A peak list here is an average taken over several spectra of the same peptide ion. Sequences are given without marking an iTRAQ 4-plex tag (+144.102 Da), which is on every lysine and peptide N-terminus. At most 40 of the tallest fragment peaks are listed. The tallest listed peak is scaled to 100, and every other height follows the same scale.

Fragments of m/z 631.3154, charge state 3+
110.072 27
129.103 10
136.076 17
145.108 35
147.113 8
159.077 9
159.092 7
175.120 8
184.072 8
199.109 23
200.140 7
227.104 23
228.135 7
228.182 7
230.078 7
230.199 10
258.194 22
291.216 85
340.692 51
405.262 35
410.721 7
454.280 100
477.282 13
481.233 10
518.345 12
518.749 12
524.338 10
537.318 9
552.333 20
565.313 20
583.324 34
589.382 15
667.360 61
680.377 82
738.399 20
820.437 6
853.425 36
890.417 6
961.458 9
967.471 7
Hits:
  LFFDADNSGTPEYK: 0.99
Modified residues: only the fixed ones | Explained intensity: 81% | Backbone bonds with an ion: 11 of 13
Ion assignments: y2+ at 454.28, y1+ at 291.22, y4+ at 680.38, b4+ at 667.36, y4++ at 340.69, b6+ at 853.43, b2+ at 405.26, tag ion at 145.11, y3+ at 583.32, PE internal at 227.10, TP internal at 199.11, b1+ at 258.19, y3-H2O+ at 565.31, b3+ at 552.33, b5+ at 738.40, Y immonium at 136.08, a1+ at 230.20, a3+ at 524.34, GT internal at 159.08, y6-H2O++ at 410.72, b7+ at 967.47, DN internal at 230.08, y6-H2O+ at 820.44

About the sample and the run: Material from Plasmodium falciparum was analysed. Fragmentation type: HCD.